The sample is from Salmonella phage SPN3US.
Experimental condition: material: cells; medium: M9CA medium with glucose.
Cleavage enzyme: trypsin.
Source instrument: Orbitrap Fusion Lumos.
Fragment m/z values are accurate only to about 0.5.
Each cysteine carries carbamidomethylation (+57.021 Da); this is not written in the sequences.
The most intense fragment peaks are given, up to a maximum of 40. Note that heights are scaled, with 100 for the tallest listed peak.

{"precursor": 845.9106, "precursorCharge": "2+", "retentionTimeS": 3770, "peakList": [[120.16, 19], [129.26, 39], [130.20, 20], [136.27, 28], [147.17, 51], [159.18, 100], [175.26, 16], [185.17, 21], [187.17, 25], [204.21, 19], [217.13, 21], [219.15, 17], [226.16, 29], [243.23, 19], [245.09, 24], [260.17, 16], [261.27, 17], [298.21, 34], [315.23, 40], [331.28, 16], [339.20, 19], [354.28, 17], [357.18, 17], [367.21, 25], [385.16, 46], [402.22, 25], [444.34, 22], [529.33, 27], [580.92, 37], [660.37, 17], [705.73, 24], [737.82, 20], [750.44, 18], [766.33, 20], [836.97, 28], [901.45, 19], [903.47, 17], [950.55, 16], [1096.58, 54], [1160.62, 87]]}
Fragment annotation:
- y1-H2O, 129.26
- y1, 147.17
- imm(W), 159.18
- b2, 217.13
- y2-NH3, 243.23
- y2, 260.17
- y3, 331.28
- b3-H2O, 385.16
- y4, 444.34
- y10++, 580.92
- y6, 660.37
- y12++, 737.82
- precursor-H2O++, 836.97
- y10, 1160.62
Possible peptides:
  ESWQPQQM(ox)SELALK, probability 99%
Molecular formula: C73H115N19O25S
Theoretical neutral mass: 1689.8032 Da
Share of listed intensity explained: 46%
Bond coverage: 7 of 13
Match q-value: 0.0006
Order not shown by the fragments: E1-S2, W3-Q4, P5-M8, S9-E10